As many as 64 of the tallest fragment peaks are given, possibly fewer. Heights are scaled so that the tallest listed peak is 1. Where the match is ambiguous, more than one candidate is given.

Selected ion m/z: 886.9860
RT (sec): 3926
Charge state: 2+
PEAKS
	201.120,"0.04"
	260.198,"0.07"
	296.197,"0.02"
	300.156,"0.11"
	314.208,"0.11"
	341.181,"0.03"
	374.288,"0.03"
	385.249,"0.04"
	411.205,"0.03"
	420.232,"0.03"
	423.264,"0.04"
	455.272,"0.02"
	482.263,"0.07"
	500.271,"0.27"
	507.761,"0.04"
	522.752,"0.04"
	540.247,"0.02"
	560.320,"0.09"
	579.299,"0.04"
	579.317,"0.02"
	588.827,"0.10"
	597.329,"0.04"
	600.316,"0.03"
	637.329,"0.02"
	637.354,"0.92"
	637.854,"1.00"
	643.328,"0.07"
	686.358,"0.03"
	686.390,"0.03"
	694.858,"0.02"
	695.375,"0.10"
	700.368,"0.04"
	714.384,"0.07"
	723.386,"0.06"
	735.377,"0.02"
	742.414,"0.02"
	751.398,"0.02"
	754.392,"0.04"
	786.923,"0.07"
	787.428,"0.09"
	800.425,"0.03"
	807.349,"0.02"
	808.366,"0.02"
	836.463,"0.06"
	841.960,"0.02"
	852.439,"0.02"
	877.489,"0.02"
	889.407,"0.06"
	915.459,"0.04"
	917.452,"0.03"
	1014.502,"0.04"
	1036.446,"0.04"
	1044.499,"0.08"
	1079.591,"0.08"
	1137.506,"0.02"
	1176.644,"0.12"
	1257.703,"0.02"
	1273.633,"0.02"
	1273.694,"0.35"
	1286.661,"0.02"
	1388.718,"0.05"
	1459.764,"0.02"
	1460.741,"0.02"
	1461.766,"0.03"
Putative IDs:
1. TVLADPPGSVLYHYIK - very high
Formula: C84H129N19O23 | Monoisotopic mass: 1771.9509 Da | Matched intensity: 76% | Backbone bonds with an ion: 12 of 15 | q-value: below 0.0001 | Neutral mass: 1771.957 Da
Ion assignments:
- 637.854: y11²⁺ M+1
- 637.354: y11²⁺
- 1273.694: y11
- 500.271: b5
- 1176.644: y10
- 300.156: int LAD
- 314.208: b3
- 588.827: y10²⁺
- 787.428: y14²⁺ M+1
- 560.320: y4
- 1079.591: y9
- 786.923: y14²⁺
- 482.263: b5-H2O
- 260.198: y2
- 836.463: y6
- 723.386: y5
- 1388.718: y12
- 385.249: b4
- 597.329: b6
- 423.264: y3
- 201.120: b2
- 341.181: int PGSV
- 686.358: y12-NH3²⁺
- 296.197: b3-H2O
- 751.398: b8
- 694.858: y12²⁺
- 1459.764: y13
- 579.317: b6-H2O

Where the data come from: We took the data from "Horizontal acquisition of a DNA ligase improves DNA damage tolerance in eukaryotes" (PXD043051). The sample was sourced from Adineta vaga. Proteolysis: trypsin. Acquisition instrument: timsTOF Pro.